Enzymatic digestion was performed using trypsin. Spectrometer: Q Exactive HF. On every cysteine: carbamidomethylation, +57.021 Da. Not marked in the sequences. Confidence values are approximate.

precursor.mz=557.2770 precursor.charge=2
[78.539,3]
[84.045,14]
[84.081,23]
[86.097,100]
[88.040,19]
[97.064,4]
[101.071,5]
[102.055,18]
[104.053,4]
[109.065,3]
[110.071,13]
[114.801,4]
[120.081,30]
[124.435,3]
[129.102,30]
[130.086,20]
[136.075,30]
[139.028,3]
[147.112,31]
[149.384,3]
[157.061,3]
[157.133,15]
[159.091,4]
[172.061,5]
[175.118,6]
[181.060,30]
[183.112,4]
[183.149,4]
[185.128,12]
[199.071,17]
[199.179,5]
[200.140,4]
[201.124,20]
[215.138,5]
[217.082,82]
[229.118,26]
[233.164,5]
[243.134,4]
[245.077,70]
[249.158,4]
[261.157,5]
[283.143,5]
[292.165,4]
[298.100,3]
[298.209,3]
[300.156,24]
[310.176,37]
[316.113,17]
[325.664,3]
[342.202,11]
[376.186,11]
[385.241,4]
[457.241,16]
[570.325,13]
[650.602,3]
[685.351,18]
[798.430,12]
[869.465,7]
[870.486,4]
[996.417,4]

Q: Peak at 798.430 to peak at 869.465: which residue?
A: That is a gap of 71.035, so it matches alanine (A) (residue mass 71.037).

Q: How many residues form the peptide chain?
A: A total of 9 residues.

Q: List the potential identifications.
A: DEALDLFYK
Probability: 99%

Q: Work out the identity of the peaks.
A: imm(E-H2O) (84.045); imm(K-NH3) (84.081); imm(L/I) (86.097); a1 (88.040); imm(E) (102.055); imm(F) (120.081); y1-H2O (129.102); y1-NH3 (130.086); imm(Y) (136.075); y1 (147.112); internal-AL-CO (157.133); internal-AL (185.128); a2 (217.082); internal-LD (229.118); internal-LF-CO (233.164); b2 (245.077); internal-LF (261.157); y2-H2O (292.165); b3-H2O (298.100); internal-ALD (300.156); y2 (310.176); b3 (316.113); internal-LDL (342.202); internal-DLF (376.186); y3 (457.241); y4 (570.325); y5 (685.351); y6 (798.430); y7 (869.465)

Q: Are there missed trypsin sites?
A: It has none.